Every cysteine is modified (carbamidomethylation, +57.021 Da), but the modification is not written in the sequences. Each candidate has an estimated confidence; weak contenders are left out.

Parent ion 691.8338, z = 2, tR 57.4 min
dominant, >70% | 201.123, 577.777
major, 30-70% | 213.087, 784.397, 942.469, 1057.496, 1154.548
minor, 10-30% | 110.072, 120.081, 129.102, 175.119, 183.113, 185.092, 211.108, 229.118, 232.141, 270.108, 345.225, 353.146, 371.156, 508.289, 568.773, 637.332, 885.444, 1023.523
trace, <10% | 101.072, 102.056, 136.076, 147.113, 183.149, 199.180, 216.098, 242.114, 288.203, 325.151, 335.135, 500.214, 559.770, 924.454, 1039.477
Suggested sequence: EVPDGTFEYLGR (99%)
Mods: none
Chemical formula: C62H91N15O21
Monoisotopic mass: 1381.6514 Da
Precursor mass error: +1.2 ppm
Explained intensity: 83%
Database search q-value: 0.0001
From protein: Amino acid adenyltransferase (MXAN_4305, Q1D4E3)
Species: Myxococcus xanthus
Fragment assignments:
102.056,a1
120.081,imm(F)
136.076,imm(Y)
175.119,y1
185.092,internal PD-CO
201.123,a2
211.108,b2-H2O
213.087,internal PD
229.118,b2
232.141,y2
270.108,internal PDG
345.225,y3
371.156,internal PDGT
508.289,y4
568.773,y10-H2O²⁺
577.777,y10²⁺
637.332,y5
784.397,y6
885.444,y7
924.454,y8-H2O
942.469,y8
1039.477,y9-H2O
1057.496,y9
1154.548,y10

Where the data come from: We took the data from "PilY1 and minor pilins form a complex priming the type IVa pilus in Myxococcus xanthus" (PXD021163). The sample was sourced from Myxococcus xanthus DK 1622. Sample details: strain: DK1622 derivative. Enzyme used for proteolysis: trypsin. Source instrument: Q Exactive.